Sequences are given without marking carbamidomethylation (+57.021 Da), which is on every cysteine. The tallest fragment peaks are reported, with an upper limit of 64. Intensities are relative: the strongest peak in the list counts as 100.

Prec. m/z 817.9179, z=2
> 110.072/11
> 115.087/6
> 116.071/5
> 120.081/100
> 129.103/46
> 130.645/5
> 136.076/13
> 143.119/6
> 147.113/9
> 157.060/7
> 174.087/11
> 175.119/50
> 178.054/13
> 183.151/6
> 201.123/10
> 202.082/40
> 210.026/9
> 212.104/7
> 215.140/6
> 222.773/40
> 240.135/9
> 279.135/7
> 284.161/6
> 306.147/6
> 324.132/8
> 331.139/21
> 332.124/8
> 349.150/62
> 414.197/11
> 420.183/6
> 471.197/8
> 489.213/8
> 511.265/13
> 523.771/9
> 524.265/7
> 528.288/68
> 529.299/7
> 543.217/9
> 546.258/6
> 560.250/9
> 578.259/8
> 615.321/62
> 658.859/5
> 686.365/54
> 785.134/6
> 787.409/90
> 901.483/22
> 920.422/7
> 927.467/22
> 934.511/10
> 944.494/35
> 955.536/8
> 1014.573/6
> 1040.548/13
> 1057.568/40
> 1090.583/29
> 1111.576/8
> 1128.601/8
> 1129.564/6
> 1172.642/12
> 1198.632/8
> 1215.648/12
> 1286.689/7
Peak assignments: 175.119 (y1 +R), 528.288 (y4 +PQQ), 615.321 (y5 +S), 686.365 (y6 +A), 787.409 (y7 +T), 944.494 (y8 +R[Deamidated]), 1057.568 (y9 +L), 529.299 (y9 2+), 1128.601 (y10 +A), 1215.648 (y11 +S), 1286.689 (y12 +A), 202.082 (b2 +NS), 349.150 (b3 +F), 420.183 (b4 +A), 578.259 (b6 +SA), 511.265 (y4-NH3), 927.467 (y8-NH3), 1040.548 (y9-NH3), 1111.576 (y10-NH3), 1198.632 (y11-NH3), 331.139 (b3-H2O), 332.124 (b3-NH3), 489.213 (b5-H2O), 560.250 (b6-H2O), 174.087 (a2), 306.147 (internal-SFA), 120.081 (F immonium)
Putative peptide: NSFASALR[Deamidated]TASPQQR [99%]
Elemental formula: C68H111N23O24
Monoisotopic mass: 1633.8172 Da
Backbone bonds with an ion: 11 of 14
Protein: CCR4-NOT transcription complex subunit 1 (CNOT1, A5YKK6)
Protein's organism: Homo sapiens
Measured neutral mass: 1633.821 Da
Residues the ladder does not order: N1-S2, P12-Q14

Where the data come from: Taxon: Homo sapiens. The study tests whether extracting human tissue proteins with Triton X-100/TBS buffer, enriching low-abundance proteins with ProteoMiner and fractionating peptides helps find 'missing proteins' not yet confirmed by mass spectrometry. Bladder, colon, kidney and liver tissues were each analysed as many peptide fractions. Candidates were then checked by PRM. The sample: material: colon tissue; method: LC-MS/MS, Q Exactive HF. Proteolysis was carried out with trypsin. The data were collected using HCD fragmentation.